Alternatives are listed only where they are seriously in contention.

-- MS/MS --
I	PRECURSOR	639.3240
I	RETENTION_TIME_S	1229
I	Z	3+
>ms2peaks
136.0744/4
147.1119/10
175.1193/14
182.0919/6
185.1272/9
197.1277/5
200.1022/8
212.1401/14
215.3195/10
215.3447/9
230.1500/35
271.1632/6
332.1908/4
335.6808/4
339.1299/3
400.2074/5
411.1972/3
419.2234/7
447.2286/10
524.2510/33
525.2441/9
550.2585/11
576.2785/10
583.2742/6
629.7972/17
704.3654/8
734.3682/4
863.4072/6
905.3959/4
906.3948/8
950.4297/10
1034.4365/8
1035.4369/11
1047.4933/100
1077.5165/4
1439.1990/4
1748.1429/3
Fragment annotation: [(175.1193, "y1"), (447.2286, "y4"), (576.2785, "y5"), (704.3654, "y6"), (271.1632, "b4²⁺"), (335.6808, "b5²⁺"), (400.2074, "b6²⁺"), (550.2585, "b9²⁺")]
Candidates:
1. IRRDEEGNEIKESNAR, probability 0.99
PTMs: none; Chemical formula: C76H130N28O30; Calculated monoisotopic mass: 1914.9508 Da; Bonds covered: 8 of 15; Species: Mus musculus; Precursor neutral mass: 1914.950 Da; Order not fixed by the main ion series: I1-D4, G7-E9, S13-A15

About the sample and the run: Source species: Mus musculus. Recorded for this sample: material: nuclear extract; extract: GFP-trap immunoprecipitate. The peptides result from digestion with trypsin. Note that the data were acquired on Q Exactive HF-X with HCD fragmentation.